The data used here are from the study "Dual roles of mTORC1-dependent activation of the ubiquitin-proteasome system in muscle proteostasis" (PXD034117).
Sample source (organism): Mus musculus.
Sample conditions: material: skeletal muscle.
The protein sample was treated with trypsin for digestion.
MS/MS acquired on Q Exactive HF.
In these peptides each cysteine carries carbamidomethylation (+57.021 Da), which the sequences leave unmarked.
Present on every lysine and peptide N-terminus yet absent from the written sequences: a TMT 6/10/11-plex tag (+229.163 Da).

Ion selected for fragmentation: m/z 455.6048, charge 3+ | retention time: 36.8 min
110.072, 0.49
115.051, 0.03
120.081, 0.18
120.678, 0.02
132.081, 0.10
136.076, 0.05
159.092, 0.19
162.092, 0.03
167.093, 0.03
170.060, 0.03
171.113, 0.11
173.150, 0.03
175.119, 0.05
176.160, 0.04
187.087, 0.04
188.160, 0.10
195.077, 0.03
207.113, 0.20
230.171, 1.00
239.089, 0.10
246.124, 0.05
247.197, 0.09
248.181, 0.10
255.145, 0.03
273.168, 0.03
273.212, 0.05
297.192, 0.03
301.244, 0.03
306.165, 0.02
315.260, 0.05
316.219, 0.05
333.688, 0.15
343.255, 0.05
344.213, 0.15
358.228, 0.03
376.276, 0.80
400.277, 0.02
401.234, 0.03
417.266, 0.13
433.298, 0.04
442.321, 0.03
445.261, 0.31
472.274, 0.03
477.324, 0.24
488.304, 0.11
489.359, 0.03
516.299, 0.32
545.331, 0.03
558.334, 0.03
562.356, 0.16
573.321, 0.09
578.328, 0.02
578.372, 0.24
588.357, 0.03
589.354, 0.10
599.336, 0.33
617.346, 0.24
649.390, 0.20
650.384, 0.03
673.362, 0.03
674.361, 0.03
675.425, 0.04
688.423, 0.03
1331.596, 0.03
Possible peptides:
  NTATVSWK, 0.99
PTMs: only the fixed ones
Chemical formula: C56[13C]8H103N13[15N]2O17
Calculated mass: 1363.7865 Da
Matched intensity: 55%
Bond coverage: 7 of 7
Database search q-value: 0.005
Source protein: Titin (Ttn, A2ASS6)
Fragment matches:
110.072, 0.49 = ?
115.051, 0.03 = ?
120.081, 0.18 = ?
120.678, 0.02 = ?
132.081, 0.10 = ?
136.076, 0.05 = ?
159.092, 0.19 = Imm-W
162.092, 0.03 = ?
167.093, 0.03 = ?
170.060, 0.03 = ?
171.113, 0.11 = ?
173.150, 0.03 = ?
175.119, 0.05 = ?
176.160, 0.04 = ?
187.087, 0.04 = ?
188.160, 0.10 = ?
195.077, 0.03 = ?
207.113, 0.20 = ?
230.171, 1.00 = whole tag
239.089, 0.10 = ?
246.124, 0.05 = ?
247.197, 0.09 = ?
248.181, 0.10 = ?
255.145, 0.03 = ?
273.168, 0.03 = y2-NH3++
273.212, 0.05 = ?
297.192, 0.03 = ?
301.244, 0.03 = ?
306.165, 0.02 = ?
315.260, 0.05 = ?
316.219, 0.05 = a1
333.688, 0.15 = ?
343.255, 0.05 = ?
344.213, 0.15 = b1
358.228, 0.03 = ?
376.276, 0.80 = y1
400.277, 0.02 = ?
401.234, 0.03 = ?
417.266, 0.13 = a2
433.298, 0.04 = ?
442.321, 0.03 = ?
445.261, 0.31 = b2
472.274, 0.03 = ?
477.324, 0.24 = ?
488.304, 0.11 = a3
489.359, 0.03 = ?
516.299, 0.32 = b3
545.331, 0.03 = y2-NH3
558.334, 0.03 = ?
562.356, 0.16 = y2
573.321, 0.09 = ?
578.328, 0.02 = ?
578.372, 0.24 = ?
588.357, 0.03 = ?
589.354, 0.10 = a4
599.336, 0.33 = b4-H2O
617.346, 0.24 = b4
649.390, 0.20 = y3
650.384, 0.03 = ?
673.362, 0.03 = ?
674.361, 0.03 = ?
675.425, 0.04 = ?
688.423, 0.03 = ?
1331.596, 0.03 = ?